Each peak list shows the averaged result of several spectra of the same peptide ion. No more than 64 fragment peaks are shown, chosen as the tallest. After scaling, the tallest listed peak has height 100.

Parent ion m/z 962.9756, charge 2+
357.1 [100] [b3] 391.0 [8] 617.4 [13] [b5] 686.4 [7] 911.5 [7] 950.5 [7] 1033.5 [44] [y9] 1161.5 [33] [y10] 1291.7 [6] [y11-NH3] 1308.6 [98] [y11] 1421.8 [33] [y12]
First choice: DIQFIFQDPYASLDPR (strong, 90%)
Mods: none
Explained intensity: 92%
Bond coverage: 5 of 15
Protein match: Glutathione import ATP-binding protein GsiA (gsiA, P75796)

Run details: Organism(s): Escherichia coli. Fragmentation | HCD. Fragment masses are of low resolution, good to about 0.5 m/z.